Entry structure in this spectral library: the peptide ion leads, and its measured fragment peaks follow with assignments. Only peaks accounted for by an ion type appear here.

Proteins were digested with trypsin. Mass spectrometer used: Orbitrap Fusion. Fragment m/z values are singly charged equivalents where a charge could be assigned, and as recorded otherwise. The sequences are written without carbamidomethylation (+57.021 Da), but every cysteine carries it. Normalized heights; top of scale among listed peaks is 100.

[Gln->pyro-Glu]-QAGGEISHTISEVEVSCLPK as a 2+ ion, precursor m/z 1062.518
110.072 | 15.3 [H immonium]; 129.103 | 16.7 [y1-H2O]; 133.042 | 9.0 [C(cam) immonium]
147.113 | 12.0 [y1]; 187.109 | 4.9 [internal VS]; 226.156 | 15.2 [y2-H2O]
244.165 | 100.0 [y2]; 297.122 | 4.5 [b4]; 357.247 | 9.7 [y3]
426.163 | 34.8 [b5]; 517.284 | 6.1 [y4]; 539.249 | 4.8 [b6]
604.318 | 6.3 [y5]; 745.329 | 8.9 [b8-H2O]; 749.873 | 5.0 [y13++]
763.340 | 6.0 [b8]; 864.375 | 9.7 [b9]; 977.466 | 7.6 [b10]
1053.517 | 12.4 [p-H2O++]; 1147.561 | 19.0 [y10]; 1292.596 | 14.3 [b13]
1361.686 | 10.9 [y12]; 1421.643 | 15.0 [b14]; 2124.020 | 64.1 [p]
P(correct): 99%